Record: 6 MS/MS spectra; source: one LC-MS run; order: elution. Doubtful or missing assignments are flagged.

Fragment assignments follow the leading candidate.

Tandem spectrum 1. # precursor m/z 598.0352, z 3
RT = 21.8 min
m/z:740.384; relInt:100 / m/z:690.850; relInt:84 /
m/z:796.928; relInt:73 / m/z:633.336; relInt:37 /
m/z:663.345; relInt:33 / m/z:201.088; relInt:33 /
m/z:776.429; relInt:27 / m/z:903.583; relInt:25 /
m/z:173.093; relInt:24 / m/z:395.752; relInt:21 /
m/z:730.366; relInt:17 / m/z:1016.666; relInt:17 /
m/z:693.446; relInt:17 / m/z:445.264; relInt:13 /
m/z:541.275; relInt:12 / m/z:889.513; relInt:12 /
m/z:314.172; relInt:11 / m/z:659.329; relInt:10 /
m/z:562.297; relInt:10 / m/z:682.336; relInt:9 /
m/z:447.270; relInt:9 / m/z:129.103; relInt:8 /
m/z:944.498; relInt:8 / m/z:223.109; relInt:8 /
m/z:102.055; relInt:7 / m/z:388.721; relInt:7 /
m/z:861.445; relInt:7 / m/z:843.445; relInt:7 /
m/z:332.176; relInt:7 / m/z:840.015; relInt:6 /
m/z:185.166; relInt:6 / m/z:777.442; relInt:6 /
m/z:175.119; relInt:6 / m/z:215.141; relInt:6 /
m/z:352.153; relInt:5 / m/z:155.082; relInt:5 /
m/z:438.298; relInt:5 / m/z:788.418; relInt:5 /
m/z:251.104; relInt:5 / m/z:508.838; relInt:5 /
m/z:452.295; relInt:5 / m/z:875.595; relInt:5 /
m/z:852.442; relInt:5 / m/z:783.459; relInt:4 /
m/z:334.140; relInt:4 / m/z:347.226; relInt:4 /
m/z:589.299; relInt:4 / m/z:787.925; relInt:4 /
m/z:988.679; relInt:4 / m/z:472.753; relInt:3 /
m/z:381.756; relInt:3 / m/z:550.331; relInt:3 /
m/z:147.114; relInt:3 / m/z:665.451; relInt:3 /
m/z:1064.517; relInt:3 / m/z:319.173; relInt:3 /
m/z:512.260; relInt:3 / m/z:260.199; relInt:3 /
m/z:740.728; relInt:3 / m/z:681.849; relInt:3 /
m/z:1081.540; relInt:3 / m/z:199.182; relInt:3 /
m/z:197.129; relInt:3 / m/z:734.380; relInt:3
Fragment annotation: y1 at 175.119 | a2 at 199.182 | y3 at 319.173 | y6^2 at 332.176 | b6^2 at 347.226 | y7^2 at 388.721 | b7^2 at 395.752 | y8^2 at 445.264 | y4 at 447.270 | b8^2 at 452.295 | b9^2 at 508.838 | y10^2 at 550.331 | y5 at 562.297 | y6 at 663.345 | a6 at 665.451 | b6 at 693.446 | y7 at 776.429 | y14^2 at 783.459 | y15^2 at 840.015 | y8 at 889.513 | b8 at 903.583 | a9 at 988.679 | b9 at 1016.666
Top candidate: ILNRPVPIIITDKSGR, probability 0.99
Further peaks fit a co-eluting peptide: SYTLAFEAHR (2+), giving b2 at 251.104 | b3 at 352.153 | y4 at 512.260 | y5 at 659.329 | y6 at 730.366 | y8 at 944.498

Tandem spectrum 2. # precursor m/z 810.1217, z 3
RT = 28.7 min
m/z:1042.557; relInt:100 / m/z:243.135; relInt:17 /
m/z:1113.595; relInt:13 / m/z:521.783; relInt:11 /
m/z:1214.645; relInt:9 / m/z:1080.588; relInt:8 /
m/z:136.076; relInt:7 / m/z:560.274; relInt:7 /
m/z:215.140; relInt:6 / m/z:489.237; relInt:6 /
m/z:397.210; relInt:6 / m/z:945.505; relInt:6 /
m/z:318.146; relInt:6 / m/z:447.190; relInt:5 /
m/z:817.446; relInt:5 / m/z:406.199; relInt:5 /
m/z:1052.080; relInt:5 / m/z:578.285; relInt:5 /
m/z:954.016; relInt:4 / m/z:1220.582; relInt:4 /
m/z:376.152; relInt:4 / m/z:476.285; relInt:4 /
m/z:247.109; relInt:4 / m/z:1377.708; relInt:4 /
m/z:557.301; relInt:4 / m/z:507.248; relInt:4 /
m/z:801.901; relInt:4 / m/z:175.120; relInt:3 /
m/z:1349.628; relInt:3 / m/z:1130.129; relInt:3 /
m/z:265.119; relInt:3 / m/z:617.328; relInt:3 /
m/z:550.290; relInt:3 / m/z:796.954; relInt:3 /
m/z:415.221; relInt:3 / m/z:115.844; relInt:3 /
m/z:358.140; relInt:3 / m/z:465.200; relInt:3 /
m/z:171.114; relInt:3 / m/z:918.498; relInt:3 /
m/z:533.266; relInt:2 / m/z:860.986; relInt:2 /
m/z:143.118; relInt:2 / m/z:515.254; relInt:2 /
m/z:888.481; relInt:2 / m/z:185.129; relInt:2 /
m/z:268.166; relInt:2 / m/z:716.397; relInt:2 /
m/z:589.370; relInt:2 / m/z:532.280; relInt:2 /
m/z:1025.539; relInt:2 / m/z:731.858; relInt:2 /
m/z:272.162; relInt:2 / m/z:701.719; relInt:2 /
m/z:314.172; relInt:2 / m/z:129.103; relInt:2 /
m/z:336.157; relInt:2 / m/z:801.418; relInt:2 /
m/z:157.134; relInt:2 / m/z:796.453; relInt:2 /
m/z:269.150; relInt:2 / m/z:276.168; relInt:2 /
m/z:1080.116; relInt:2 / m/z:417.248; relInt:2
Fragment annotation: a2 at 143.118 | b2 at 171.114 | y1 at 175.120 | int(PVA) at 268.166 | y14^2 at 796.453 | b20^2 at 1042.557
Top candidate: AVVGPVADQPLPERDVLQAQGIR, probability 0.55
Further peaks fit a co-eluting peptide: LEYTAPGATVAELER (2+), giving b2 at 243.135 | b3 at 406.199 | y3 at 417.248 | b4 at 507.248 | b5 at 578.285 | y5 at 617.328 | y6 at 716.397 | y7 at 817.446 | y8 at 888.481 | y9 at 945.505 | y11 at 1113.595 | y12 at 1214.645 | y13 at 1377.708

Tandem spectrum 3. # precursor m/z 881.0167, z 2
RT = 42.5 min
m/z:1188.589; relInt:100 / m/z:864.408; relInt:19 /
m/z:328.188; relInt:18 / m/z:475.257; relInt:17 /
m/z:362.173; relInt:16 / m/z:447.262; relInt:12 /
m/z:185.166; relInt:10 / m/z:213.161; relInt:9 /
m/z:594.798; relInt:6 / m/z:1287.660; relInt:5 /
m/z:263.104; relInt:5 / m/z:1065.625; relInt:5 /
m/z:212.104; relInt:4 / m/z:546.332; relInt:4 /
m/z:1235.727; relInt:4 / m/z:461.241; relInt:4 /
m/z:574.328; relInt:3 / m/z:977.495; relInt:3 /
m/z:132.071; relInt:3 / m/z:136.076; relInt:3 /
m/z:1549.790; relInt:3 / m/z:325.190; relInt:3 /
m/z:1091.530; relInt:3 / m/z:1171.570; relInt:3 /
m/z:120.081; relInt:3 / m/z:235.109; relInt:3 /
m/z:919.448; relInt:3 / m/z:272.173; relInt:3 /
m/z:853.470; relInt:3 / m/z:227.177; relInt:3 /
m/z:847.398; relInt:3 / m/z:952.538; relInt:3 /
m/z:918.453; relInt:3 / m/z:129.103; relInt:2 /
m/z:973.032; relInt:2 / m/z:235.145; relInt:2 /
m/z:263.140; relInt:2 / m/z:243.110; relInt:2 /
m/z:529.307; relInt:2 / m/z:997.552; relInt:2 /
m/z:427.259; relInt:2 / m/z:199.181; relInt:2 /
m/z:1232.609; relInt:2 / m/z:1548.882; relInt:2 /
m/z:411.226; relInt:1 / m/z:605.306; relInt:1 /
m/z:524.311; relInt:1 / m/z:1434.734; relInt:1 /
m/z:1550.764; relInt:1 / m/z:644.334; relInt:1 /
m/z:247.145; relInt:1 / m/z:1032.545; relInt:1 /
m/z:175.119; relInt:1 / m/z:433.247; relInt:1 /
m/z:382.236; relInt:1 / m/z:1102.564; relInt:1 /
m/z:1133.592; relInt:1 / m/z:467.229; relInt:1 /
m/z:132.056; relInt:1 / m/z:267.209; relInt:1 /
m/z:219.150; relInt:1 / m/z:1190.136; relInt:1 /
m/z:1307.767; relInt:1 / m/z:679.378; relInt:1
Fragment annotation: y1-H2O at 129.103 | Y immonium at 136.076 | a2 at 185.166 | b2 at 213.161 | y3 at 411.226 | y4 at 524.311 | b8-NH3 at 679.378 | y7 at 853.470 | y8 at 952.538 | y9 at 1065.625 | y11 at 1235.727 | y15 at 1548.882
Top candidate: VIAGNAGILVTEVLYTK, probability 0.90
Further peaks fit a co-eluting peptide: LVDFVPNLPMNEAFR (2+), giving y1 at 175.119 | b3 at 328.188 | b4 at 475.257 | b5 at 574.328 | y7 at 864.408 | y8 at 977.495 | y9 at 1091.530 | y10 at 1188.589 | y11 at 1287.660 | y12 at 1434.734

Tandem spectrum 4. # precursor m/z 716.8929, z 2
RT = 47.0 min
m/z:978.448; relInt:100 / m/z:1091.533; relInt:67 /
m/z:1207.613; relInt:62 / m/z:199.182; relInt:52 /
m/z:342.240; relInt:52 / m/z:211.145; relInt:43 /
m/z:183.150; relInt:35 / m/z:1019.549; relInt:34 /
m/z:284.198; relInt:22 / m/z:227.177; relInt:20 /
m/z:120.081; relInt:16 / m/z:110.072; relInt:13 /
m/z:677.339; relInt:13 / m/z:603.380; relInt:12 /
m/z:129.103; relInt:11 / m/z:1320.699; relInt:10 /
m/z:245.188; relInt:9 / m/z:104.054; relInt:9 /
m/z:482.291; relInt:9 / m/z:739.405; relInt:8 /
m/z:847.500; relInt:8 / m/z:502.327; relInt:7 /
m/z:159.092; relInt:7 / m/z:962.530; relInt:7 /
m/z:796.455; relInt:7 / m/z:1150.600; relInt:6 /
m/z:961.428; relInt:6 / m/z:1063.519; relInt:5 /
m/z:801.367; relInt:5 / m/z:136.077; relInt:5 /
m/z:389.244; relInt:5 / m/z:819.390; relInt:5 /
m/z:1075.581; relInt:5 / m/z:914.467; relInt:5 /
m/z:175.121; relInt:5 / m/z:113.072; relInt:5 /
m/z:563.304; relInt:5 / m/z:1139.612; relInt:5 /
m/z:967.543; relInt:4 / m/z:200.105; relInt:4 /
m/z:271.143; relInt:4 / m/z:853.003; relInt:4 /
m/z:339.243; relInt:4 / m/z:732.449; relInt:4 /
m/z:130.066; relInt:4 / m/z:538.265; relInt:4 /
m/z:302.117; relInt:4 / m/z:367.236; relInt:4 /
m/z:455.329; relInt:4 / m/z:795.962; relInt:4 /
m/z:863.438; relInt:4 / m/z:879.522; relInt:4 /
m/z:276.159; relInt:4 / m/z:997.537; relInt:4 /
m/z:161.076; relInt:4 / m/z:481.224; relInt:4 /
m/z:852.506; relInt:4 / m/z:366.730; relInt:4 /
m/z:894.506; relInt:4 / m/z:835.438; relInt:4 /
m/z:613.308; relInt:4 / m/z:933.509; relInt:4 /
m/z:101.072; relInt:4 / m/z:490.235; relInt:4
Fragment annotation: F immonium at 120.081 | W immonium at 159.092 | y2-H2O at 227.177 | y2 at 245.188 | y3 at 342.240 | y4 at 455.329 | b6 at 677.339 | b8-NH3 at 961.428 | b8 at 978.448 | b9 at 1091.533
Top candidate: RASTFNWDLPLL, probability 0.90

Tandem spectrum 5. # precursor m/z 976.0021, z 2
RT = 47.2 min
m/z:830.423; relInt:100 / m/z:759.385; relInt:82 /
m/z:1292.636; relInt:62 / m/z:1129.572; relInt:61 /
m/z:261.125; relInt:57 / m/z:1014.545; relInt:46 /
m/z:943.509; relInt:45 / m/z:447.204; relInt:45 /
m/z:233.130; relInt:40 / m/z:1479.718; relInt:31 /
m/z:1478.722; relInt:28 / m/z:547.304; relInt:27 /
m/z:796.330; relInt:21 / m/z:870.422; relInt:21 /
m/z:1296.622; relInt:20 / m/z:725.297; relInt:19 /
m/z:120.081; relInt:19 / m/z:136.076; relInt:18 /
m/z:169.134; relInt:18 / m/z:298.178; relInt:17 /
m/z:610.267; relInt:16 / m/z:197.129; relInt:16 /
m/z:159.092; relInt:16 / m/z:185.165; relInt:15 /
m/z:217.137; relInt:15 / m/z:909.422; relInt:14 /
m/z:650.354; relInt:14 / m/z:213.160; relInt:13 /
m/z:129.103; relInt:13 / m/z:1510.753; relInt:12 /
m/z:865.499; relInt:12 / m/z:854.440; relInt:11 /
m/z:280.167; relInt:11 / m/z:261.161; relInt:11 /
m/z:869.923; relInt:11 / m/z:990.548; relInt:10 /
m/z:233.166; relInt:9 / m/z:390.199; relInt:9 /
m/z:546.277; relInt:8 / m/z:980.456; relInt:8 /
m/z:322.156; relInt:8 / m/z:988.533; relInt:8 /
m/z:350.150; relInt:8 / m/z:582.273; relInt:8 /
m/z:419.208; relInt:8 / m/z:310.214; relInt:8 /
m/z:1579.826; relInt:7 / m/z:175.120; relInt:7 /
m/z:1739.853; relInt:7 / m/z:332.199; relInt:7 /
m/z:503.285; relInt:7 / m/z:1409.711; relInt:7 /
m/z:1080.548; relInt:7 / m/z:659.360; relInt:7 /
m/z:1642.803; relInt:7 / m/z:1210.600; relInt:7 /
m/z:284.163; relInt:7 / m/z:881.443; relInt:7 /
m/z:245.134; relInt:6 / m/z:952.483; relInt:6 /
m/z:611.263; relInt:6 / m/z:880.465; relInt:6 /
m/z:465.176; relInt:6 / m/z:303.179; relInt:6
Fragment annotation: Y immonium at 136.076 | W immonium at 159.092 | y1 at 175.120 | a2 at 185.165 | b2 at 213.160 | int(LM-CO) at 217.137 | int(PY-CO) at 233.130 | int(LM) at 245.134 | int(PY) at 261.125 | y3 at 303.179 | b3 at 310.214 | int(YW-CO) at 322.156 | int(YW) at 350.150 | int(PYW) at 447.204 | int(WYD) at 465.176 | y5 at 547.304 | int(PYWY) at 610.267 | b5 at 659.360 | int(PYWYD) at 725.297 | y7 at 759.385 | int(PYWYDA) at 796.330 | y8 at 830.423 | y15^2 at 869.923 | y15^2 13C at 870.422 | y9 at 943.509 | y10 at 1014.545 | y11 at 1129.572 | y12 at 1292.636 | y13 at 1478.722 | y13 13C at 1479.718
Top candidate: VLPYWYDAIAPDLMAGR, probability 0.99

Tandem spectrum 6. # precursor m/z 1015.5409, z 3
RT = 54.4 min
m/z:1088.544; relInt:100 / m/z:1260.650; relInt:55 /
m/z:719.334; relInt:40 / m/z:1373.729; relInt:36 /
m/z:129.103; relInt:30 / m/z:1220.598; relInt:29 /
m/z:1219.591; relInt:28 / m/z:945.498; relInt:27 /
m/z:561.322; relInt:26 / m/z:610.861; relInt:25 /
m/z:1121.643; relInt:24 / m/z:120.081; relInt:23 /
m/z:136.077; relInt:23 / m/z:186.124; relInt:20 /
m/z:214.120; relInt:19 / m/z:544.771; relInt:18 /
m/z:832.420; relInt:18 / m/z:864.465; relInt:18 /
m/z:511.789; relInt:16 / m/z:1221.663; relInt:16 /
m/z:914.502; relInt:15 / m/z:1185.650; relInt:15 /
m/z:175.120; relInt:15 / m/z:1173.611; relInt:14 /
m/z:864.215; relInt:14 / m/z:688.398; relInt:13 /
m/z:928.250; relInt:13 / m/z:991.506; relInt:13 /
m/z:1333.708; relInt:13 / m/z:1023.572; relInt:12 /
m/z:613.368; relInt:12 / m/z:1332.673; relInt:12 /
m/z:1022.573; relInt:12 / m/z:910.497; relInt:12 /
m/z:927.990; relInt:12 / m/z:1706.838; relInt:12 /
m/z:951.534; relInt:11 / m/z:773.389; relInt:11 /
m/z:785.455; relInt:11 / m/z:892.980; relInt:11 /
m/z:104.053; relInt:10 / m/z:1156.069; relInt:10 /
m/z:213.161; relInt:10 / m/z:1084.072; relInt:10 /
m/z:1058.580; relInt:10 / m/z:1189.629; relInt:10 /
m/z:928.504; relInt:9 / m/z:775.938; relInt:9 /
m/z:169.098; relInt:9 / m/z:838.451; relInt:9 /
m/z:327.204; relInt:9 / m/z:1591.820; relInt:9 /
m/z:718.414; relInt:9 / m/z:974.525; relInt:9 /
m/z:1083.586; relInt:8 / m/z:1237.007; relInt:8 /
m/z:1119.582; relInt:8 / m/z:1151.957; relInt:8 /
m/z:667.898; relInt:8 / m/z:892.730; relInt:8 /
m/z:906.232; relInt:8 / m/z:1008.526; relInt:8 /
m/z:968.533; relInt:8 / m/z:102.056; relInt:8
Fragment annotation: E immonium at 102.056 | M immonium at 104.053 | Y immonium at 136.077 | y1 at 175.120 | y3-H2O^2 at 186.124 | b9^2 at 511.789 | y10^2 at 544.771 | b10^2 at 561.322 | b11^2 at 610.861 | y5-H2O at 613.368 | y6 at 688.398 | b7 at 838.451 | b8 at 951.534 | y9 at 991.506 | b9 at 1022.573 | b9 13C at 1023.572 | y10 at 1088.544 | b10 at 1121.643 | y11 at 1219.591 | y11 13C at 1220.598 | y12 at 1332.673
Top candidate: LLERNPDIAVVITDYLMPGMDGLELTR, probability 0.90

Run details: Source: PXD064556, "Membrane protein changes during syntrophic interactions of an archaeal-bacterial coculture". Species listed for the study: Nitratidesulfovibrio vulgaris str. Hildenborough and Methanococcus maripaludis S2. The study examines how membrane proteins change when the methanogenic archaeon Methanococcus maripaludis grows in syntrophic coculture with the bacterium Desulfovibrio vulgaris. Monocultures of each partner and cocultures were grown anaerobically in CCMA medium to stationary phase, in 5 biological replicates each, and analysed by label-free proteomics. The proteins were cleaved with trypsin. How were the spectra acquired? On Orbitrap Exploris 480, using HCD.